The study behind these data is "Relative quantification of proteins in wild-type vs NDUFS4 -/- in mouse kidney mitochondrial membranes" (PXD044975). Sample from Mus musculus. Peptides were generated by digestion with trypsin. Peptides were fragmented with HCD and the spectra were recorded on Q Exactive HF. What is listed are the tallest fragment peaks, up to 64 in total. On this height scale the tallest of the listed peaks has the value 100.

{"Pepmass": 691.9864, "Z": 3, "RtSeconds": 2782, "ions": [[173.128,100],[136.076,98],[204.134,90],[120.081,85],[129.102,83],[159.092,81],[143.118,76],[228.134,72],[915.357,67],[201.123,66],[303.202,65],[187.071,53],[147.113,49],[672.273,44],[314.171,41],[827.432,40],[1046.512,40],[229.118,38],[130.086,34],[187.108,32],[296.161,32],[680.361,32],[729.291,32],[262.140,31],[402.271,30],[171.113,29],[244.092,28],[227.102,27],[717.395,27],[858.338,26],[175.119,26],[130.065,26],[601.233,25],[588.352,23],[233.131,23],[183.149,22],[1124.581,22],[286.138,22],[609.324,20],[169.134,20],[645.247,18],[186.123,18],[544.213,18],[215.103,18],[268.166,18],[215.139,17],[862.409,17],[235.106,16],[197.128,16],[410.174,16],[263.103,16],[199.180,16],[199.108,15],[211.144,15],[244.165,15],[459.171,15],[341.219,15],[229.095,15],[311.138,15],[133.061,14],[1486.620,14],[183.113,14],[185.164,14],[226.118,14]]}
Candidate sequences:
* HGYGEGAGEGIDDVEWVVGK [almost certain]
Mods: none | Theoretical neutral mass: 2072.9439 Da | Matched intensity: 45% | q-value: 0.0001 | Protein's organism: Mus musculus | Precursor neutral mass: 2072.937 Da | Termini: one end was not made by the enzyme
Assignments: y1 (147.113), y2 (204.134), y3 (303.202), y4 (402.271), y5 (588.352), y6 (717.395), y9 (1046.512), b5 (544.213), b6 (601.233), b7 (672.273), b8 (729.291), b9 (858.338), b10 (915.357), b15 (1486.620), y1-H2O (129.102), y1-NH3 (130.086), y2-H2O (186.123), y2-NH3 (187.108), int. GEG (244.092), int. GID (286.138), int. DDVE (459.171), immonium Y (136.076), immonium W (159.092)